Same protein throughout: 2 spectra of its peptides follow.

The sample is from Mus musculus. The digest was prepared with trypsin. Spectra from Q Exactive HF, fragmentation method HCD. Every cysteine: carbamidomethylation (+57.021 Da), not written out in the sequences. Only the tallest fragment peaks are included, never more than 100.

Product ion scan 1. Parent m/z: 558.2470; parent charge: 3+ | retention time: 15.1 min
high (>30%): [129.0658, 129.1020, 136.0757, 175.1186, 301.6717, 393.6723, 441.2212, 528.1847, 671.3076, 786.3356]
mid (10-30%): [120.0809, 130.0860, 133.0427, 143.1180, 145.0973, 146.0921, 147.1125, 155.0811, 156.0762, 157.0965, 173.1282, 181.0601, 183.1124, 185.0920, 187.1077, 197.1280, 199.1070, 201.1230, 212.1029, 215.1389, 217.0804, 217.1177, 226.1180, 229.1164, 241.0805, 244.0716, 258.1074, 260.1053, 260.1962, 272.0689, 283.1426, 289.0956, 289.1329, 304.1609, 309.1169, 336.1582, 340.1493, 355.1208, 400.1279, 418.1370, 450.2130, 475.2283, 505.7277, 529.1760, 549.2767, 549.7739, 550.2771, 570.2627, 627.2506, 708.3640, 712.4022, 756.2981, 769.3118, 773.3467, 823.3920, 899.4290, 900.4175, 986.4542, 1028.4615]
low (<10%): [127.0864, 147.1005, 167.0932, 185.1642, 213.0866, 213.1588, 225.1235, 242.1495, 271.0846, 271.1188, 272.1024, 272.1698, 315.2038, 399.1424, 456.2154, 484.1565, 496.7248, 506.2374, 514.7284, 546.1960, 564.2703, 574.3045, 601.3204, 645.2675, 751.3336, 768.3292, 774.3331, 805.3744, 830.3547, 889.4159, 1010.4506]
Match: QCQEVEIN[+0.9840]TEHER (confidence 0.99)
Ion assignments:
| m/z | ion |
|---|---|
| 133.04 | Imm-C(cam) |
| 175.12 | y1 |
| 271.08 | b2-H2O |
| 272.07 | b2-NH3 |
| 289.10 | b2 |
| 304.16 | y2 |
| 336.16 | y5++ |
| 393.67 | y6++ |
| 399.14 | b3-H2O |
| 400.13 | b3-NH3 |
| 418.14 | int(CQE) |
| 441.22 | y3 |
| 450.21 | y7++ |
| 505.73 | y8-H2O++ |
| 528.18 | b4-H2O |
| 546.20 | b4 |
| 564.27 | y9++ |
| 570.26 | y4 |
| 627.25 | b5-H2O |
| 645.27 | b5 |
| 671.31 | y5 |
| 756.30 | b6-H2O |
| 768.33 | y6-H2O |
| 769.31 | y6-NH3 |
| 786.34 | y6 |
| 1010.45 | y8-H2O |
| 1028.46 | y8 |

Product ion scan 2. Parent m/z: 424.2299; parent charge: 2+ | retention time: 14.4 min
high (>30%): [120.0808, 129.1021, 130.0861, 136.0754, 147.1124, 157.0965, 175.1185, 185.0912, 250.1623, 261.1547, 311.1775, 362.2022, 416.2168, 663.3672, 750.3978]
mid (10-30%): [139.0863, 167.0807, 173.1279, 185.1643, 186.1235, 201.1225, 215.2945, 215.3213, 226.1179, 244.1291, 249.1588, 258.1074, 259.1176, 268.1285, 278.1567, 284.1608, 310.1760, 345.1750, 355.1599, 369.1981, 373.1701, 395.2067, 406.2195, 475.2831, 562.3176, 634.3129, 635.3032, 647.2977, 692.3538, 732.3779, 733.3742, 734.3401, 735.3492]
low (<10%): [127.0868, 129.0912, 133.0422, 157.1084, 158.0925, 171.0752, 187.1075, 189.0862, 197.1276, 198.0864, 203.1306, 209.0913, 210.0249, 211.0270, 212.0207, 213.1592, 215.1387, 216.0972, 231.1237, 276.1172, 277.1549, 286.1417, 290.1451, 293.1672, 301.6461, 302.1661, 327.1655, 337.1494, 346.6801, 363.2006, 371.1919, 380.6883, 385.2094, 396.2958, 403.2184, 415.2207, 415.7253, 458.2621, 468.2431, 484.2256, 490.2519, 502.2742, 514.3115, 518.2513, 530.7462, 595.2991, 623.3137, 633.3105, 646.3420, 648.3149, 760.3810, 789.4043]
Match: PSTSITNK (confidence 0.99)
Ion assignments:
| m/z | ion |
|---|---|
| 129.10 | y1-H2O |
| 130.09 | y1-NH3 |
| 147.11 | y1 |
| 157.10 | a2 |
| 167.08 | b2-H2O |
| 185.09 | b2 |
| 244.13 | y2-NH3 |
| 258.11 | int(STS-H2O) |
| 261.15 | y2 |
| 268.13 | b3-H2O |
| 276.12 | int(STS) |
| 286.14 | b3 |
| 345.18 | y3-NH3 |
| 355.16 | b4-H2O |
| 362.20 | y3 |
| 373.17 | b4 |
| 403.22 | int(TSIT) |
| 415.22 | prec-H2O++ |
| 458.26 | y4-NH3 |
| 468.24 | b5-H2O |
| 475.28 | y4 |
| 562.32 | y5 |
| 646.34 | y6-NH3 |
| 663.37 | y6 |
| 733.37 | y7-NH3 |
| 750.40 | y7 |

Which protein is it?
Prolactin-induced protein (Sva, E9PX96).

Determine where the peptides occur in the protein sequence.
PSTSITNK (57-64), QCQEVEINTEHER (81-93).

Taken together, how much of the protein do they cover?
The covered part amounts to 21 of 165 residues (13%).